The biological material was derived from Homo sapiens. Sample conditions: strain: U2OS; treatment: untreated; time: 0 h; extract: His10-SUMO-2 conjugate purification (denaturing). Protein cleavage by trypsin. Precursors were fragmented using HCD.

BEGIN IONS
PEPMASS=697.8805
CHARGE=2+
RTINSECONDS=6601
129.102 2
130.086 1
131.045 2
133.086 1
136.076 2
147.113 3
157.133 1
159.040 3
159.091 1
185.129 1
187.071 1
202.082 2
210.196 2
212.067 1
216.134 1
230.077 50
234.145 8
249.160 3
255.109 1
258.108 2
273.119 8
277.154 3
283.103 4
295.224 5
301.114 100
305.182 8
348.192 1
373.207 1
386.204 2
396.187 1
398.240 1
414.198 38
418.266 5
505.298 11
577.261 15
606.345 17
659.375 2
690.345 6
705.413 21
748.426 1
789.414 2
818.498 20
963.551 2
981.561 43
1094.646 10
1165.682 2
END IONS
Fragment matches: [(147.113, "y1 +K"), (234.145, "y2 +S"), (305.182, "y3 +A"), (418.266, "y4 +L"), (505.298, "y5 +S"), (606.345, "y6 +T"), (705.413, "y7 +V"), (818.498, "y8 +L"), (981.561, "y9 +Y"), (1094.646, "y10 +I"), (1165.682, "y11 +A"), (159.040, "b1 +[Carbamyl]-D"), (230.077, "b2 +A"), (301.114, "b3 +A"), (414.198, "b4 +I"), (577.261, "b5 +Y"), (690.345, "b6 +L"), (789.414, "b7 +V"), (129.102, "y1-H2O"), (130.086, "y1-NH3"), (216.134, "y2-H2O"), (963.551, "y9-H2O"), (212.067, "b2-H2O"), (283.103, "b3-H2O"), (396.187, "b4-H2O"), (131.045, "a1"), (202.082, "a2"), (273.119, "a3"), (386.204, "a4"), (157.133, "internal AI-CO"), (185.129, "internal AI"), (249.160, "internal IY-CO"), (277.154, "internal IY"), (348.192, "internal AIY"), (373.207, "internal TSLA"), (136.076, "Imm-Y")]
First choice: [Carbamyl]-DAAIYLVTSLASK (prob. 99%)
PTMs: carbamylation on the N-terminus
Calculated mass: 1393.7453 Da
Explained intensity: 96%
Protein's organism: Homo sapiens
Neutral mass: 1393.746 Da
Stretches of unproven order: none